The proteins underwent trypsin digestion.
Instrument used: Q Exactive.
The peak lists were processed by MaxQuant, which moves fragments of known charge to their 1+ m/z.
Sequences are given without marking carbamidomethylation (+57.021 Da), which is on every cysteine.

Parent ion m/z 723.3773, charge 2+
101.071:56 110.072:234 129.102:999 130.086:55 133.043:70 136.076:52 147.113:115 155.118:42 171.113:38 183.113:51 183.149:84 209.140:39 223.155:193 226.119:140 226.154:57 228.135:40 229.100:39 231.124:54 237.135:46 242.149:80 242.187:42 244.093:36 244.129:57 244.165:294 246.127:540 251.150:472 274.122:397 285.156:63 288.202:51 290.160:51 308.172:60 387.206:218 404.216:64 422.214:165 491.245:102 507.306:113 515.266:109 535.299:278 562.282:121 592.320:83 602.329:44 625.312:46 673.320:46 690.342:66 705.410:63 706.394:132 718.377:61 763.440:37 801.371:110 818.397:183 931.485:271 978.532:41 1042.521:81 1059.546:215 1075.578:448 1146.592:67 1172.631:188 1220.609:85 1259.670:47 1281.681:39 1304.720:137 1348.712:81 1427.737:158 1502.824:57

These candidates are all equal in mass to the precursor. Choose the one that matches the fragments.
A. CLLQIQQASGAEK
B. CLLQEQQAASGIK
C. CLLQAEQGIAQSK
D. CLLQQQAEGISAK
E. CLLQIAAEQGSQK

A - CLLQIQQASGAEK. In terms of matched b and y ions, the counts are 13 for A, 7 for B, 7 for C, 7 for D and 8 for E.

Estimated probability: 99%
Labelled peaks: 129.102 y1-H2O, 246.127 a2, 274.122 b2, 931.485 y9, 387.206 b3, 1059.546 y10, 1172.631 y11, 818.397 y8, 562.282 y6, 147.113 y1, 801.371 y8-NH3, 515.266 b4, 491.245 y5, 1042.521 b9, 133.043 a1, 690.342 y7, 404.216 y4, 101.071 Q immonium, 130.086 y1-NH3, 673.320 y7-NH3